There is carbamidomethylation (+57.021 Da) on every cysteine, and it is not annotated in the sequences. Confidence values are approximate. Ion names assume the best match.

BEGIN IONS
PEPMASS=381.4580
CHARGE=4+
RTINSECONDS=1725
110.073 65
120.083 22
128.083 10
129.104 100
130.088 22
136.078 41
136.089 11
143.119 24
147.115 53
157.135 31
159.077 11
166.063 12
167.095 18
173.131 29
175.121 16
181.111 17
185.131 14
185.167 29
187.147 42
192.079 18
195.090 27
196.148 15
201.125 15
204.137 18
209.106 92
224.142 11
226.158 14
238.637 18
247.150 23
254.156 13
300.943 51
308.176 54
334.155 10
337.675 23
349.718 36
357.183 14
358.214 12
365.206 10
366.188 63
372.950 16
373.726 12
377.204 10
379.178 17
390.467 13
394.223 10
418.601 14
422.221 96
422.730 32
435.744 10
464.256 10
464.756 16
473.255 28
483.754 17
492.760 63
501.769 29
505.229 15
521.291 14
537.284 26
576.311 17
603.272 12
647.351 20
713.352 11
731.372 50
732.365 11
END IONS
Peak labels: 147.12 y1 +K, 204.14 y2 +G, 537.28 y5 +VD(-h2o)H, 337.68 y6^2 +H, 731.37 y7 +G, 366.19 y7^2, 422.73 y8^2 +I, 473.26 y9^2 +T, 501.77 y10^2 +G, 209.11 b2 +AH, 308.18 b3 +V, 422.22 b4 +N, 521.29 b5 +V, 129.10 y1-H2O, 130.09 y1-NH3, 713.35 y7-H2O, 357.18 y7-H2O^2, 492.76 y10-H2O^2, 181.11 a2, 394.22 a4, 377.20 precursor-NH3^4, 159.08 internal GT, 167.10 internal GH-CO, 195.09 internal GH, 334.16 internal HVD(-h2o), 110.07 immonium H
Matches:
* AHVNVGTIGHVD(-h2o)HGK (prob. 0.85)
Precursor mass error: +15.0 ppm
Explained intensity: 57%
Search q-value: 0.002
Order taken from the database: A1-H2, V11-H13

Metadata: Experimental condition: material: bacterial cells; medium: meat simulation medium; time: exponential growth phase. Protease used: trypsin. Fragmentation was carried out by HCD, with Q Exactive HF-X as the instrument.